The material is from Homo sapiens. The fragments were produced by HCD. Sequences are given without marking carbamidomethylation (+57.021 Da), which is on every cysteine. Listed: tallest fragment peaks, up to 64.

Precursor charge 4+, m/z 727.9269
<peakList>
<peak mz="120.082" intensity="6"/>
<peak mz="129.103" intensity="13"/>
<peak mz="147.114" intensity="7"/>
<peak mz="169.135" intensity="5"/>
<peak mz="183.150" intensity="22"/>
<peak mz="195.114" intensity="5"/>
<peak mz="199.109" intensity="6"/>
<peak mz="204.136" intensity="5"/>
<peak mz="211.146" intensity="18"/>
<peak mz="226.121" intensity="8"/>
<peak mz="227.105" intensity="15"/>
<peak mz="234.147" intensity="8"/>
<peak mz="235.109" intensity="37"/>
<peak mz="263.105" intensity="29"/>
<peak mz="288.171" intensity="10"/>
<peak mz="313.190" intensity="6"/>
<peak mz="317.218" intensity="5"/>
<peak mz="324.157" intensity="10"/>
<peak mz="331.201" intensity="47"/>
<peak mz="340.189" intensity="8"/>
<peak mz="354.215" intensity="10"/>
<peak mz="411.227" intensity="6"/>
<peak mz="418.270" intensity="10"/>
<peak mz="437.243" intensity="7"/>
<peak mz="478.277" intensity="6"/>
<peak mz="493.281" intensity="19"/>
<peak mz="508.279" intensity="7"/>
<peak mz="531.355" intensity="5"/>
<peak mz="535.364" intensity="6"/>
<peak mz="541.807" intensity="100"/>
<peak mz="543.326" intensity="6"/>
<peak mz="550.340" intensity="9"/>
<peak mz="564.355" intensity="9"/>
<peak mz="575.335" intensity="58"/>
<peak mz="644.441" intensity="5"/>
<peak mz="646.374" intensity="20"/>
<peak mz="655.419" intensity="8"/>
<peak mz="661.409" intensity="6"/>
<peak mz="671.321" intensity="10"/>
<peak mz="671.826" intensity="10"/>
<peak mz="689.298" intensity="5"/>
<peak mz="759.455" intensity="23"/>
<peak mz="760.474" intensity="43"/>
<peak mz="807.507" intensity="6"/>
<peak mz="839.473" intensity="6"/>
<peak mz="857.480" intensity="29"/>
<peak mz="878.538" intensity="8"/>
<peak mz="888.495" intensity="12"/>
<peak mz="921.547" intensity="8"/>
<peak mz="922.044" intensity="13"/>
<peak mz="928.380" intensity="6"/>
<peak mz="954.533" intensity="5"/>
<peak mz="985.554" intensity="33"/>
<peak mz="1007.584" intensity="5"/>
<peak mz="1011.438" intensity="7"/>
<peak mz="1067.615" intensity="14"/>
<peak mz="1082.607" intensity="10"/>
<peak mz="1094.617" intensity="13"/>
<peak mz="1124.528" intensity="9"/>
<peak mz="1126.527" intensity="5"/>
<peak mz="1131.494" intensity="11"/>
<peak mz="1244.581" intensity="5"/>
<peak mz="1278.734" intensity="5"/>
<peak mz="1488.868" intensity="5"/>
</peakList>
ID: KSNLVISDPIPGAKPLPVPPELAPFVGR 0.90
PTMs: none | Chemical formula: C136H222N34O36 | Calculated monoisotopic mass: 2907.6586 Da | Explained intensity: 60% | Taxon: Homo sapiens | Observed mass: 2907.678 Da | Order not fixed by the main ion series: K1-I6, S7-D8, P11-K14, P15-L16, P17-V18, F25-R28
Labelled peaks: immonium F = 120.082 | int(PI-CO) = 183.150 | int(PP) = 195.114 | b2-NH3 = 199.109 | int(PI) = 211.146 | int(PGA) = 226.121 | int(PE) = 227.105 | y5++ = 288.171 | int(PPE) = 324.157 | int(PEL) = 340.189 | int(PGAK) = 354.215 | int(PELA) = 411.227 | int(PPEL) = 437.243 | y4 = 478.277 | y9++ = 493.281 | int(PPELA) = 508.279 | y10++ = 541.807 | int(PIPGAK) = 564.355 | y5 = 575.335 | y6 = 646.374 | b6 = 655.419 | y7 = 759.455 | b8-H2O = 839.473 | b8 = 857.480 | y8 = 888.495 | y18++ = 921.547 | y18++ isotope = 922.044 | b9 = 954.533 | y9 = 985.554 | b10 = 1067.615 | y10 = 1082.607 | y12 = 1278.734 | y14 = 1488.868